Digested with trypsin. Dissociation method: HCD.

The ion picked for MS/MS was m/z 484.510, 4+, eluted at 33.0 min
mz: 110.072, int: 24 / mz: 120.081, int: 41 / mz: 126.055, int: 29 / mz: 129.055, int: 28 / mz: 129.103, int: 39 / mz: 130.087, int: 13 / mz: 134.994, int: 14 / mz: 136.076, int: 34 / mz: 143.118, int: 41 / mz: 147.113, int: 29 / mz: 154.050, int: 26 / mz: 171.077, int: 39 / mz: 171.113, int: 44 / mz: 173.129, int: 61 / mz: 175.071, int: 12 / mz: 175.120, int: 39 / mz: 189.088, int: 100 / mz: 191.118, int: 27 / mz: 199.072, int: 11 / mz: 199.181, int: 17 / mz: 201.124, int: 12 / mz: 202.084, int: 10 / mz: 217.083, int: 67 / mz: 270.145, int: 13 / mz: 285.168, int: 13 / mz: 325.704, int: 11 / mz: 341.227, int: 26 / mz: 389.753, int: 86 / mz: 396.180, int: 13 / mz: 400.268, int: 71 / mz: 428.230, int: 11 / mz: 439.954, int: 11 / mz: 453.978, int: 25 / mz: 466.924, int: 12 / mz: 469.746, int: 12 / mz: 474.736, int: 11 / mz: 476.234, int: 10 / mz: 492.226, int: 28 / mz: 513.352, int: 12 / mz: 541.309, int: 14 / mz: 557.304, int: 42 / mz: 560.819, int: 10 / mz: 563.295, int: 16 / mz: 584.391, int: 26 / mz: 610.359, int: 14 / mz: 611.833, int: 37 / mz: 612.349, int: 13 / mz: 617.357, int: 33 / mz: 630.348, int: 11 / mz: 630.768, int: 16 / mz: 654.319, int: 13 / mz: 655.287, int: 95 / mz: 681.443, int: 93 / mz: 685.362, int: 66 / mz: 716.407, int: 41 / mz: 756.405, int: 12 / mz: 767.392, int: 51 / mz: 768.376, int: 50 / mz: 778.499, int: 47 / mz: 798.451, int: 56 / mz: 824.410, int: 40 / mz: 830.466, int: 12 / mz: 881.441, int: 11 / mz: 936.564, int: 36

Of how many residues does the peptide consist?
19 residues long.

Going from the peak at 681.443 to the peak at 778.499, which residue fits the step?
The gap amounts to 97.056; the matching residue is proline (P) at residue mass 97.053.

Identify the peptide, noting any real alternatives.
SESSLGTSHLGTPPALPRK (confidence 90%)

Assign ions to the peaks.
  147.113 y1
  400.268 y3
  513.352 y4
  584.391 y5
  681.443 y6
  341.227 y6^2+
  778.499 y7
  389.753 y7^2+
  936.564 y9
  716.407 y14^2+
  217.083 b2
  129.103 y1-18
  130.087 y1-17
  199.072 b2-18
  189.088 a2
  110.072 immonium H

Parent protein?
Mitogen-activated protein kinase kinase kinase 13 (MAP3K13, O43283), residues 786 to 804.

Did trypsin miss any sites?
1 in total, after R18.

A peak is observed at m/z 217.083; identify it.
m/z 217.083 is b2: the first 2 residues (SE), charge 1+.

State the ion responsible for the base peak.
Identity of m/z 189.088: a2 - the first 2 residues (SE), charge 1+, minus CO.